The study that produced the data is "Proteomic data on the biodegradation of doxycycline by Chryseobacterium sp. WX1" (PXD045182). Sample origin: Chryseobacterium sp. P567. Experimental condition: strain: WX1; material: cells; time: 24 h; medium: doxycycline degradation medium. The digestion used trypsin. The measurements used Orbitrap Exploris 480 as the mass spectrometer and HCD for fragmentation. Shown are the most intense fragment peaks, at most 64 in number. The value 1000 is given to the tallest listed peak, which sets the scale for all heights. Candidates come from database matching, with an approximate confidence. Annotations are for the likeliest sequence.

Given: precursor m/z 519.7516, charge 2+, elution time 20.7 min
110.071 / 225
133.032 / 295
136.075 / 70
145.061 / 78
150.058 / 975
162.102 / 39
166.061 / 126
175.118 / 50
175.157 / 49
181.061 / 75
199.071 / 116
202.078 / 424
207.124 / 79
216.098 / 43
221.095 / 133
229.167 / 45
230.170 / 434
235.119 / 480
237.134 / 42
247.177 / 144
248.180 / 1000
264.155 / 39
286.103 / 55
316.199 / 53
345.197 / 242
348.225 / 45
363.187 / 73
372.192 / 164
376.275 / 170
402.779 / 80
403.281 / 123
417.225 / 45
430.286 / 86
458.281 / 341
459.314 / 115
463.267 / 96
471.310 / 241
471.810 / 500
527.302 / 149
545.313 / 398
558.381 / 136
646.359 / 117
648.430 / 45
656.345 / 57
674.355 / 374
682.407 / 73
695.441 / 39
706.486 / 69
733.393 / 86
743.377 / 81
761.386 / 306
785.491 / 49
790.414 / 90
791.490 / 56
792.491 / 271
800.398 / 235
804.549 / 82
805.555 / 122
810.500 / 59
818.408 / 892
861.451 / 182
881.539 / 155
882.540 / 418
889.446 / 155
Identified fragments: 150.058 (y1), 216.098 (internal SGA), 221.095 (y2), 230.170 (cleaved tag), 345.197 (b1), 430.286 (a2), 458.281 (b2), 527.302 (b3-H2O), 545.313 (b3), 646.359 (a4), 656.345 (b4-H2O), 674.355 (b4), 733.393 (a5), 743.377 (b5-H2O), 761.386 (b5), 790.414 (a6), 800.398 (b6-H2O), 818.408 (b6), 861.451 (a7), 889.446 (b7)
Proposed peptide: [TMT6plex]-DISESGAM, 99%
Elemental formula: C39[13C]4H72N9[15N]O17S
Theoretical neutral mass: 1037.4902 Da
Precursor mass error: -1.5 ppm
Matched intensity: 44%
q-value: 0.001
Termini: one end was not made by the enzyme